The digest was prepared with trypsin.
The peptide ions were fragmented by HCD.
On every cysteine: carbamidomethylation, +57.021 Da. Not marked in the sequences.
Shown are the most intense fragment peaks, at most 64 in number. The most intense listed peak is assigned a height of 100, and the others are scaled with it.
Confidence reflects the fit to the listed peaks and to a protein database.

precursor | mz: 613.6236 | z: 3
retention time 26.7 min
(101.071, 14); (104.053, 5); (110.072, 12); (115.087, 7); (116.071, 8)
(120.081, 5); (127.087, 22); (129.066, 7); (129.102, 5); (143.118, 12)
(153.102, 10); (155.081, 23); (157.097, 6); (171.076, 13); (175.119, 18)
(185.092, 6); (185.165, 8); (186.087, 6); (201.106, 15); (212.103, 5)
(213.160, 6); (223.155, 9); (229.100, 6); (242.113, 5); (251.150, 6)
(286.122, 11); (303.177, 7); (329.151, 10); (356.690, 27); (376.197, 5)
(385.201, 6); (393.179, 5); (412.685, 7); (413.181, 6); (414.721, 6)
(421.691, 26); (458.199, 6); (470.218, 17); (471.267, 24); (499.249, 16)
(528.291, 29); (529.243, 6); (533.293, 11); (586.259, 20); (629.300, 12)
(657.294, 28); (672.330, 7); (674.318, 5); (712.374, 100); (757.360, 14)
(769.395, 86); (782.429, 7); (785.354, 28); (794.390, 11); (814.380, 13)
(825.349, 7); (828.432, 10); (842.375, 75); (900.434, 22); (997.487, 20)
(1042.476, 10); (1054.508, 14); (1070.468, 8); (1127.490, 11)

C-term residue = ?
Arginine (R)

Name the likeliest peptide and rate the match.
DRGEAGAQGPMGPSGPAGAR [99%]

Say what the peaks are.
imm. Q 101.071, imm. M 104.053, int(GP-CO) 127.087, int(AG) 129.066, int(GP) 155.081, int(PS-CO) 157.097, y1 175.119, int(PS) 185.092, int(QG) 186.087, int(PM-CO) 201.106, int(PM) 229.100, int(GPS) 242.113, int(GPM) 286.122, y3 303.177, y8 2+ 356.690, y9-H2O 2+ 376.197, y9 2+ 385.201, b8 2+ 393.179, b9-H2O 2+ 412.685, b9-NH3 2+ 413.181, b9 2+ 421.691, b4 458.199, b10 2+ 470.218, y5 471.267, y11 2+ 499.249, y6 528.291, b6 586.259, a7 629.300, b7 657.294, y8 712.374, a8 757.360, y9 769.395, b8 785.354, a9 814.380, b9-NH3 825.349, b9 842.375, y10 900.434, y11 997.487, a11 1042.476, y12 1054.508, b11 1070.468, b12 1127.490

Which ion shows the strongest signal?
Identity of m/z 712.374: y8 - the last 8 residues (PSGPAGAR), charge 1+.

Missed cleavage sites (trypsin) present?
1, C-terminal to R2.